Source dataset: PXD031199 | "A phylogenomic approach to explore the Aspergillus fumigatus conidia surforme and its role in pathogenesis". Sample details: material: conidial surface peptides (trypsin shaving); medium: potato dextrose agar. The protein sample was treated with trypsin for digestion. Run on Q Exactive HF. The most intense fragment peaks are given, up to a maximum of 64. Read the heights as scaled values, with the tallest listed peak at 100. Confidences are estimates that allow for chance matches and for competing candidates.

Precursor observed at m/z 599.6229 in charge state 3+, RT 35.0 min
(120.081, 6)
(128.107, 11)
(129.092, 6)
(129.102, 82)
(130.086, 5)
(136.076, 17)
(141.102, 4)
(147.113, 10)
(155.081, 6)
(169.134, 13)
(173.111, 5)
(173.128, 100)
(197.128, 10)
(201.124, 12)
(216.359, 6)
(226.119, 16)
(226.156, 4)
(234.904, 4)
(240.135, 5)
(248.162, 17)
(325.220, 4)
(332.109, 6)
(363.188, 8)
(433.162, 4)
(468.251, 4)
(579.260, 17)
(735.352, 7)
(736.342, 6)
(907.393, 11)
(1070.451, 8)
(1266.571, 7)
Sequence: TVSDKPVYGDGVTDDTK
Match confidence: almost certain, 99%
Modified residues: none
Elemental formula: C76H121N19O31
Calculated mass: 1795.8476 Da
Precursor error: -0.4 ppm
Bonds covered: 9 of 16
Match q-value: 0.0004
Order taken from the database: T1-V2, S3-K5, P6-V7, G9-D10, G11-V12, T13-D14
Peak assignments: {"y1-18": 129.102, "y1-17": 130.086, "Y immonium": 136.076, "y1": 147.113, "internal-PV-28": 169.134, "a2": 173.128, "internal-PV": 197.128, "b2": 201.124, "internal-KP": 226.156, "y2": 248.162, "internal-TDD": 332.109, "y3": 363.188, "y5": 579.260, "y7": 735.352, "y9": 907.393, "y10": 1070.451, "y12": 1266.571}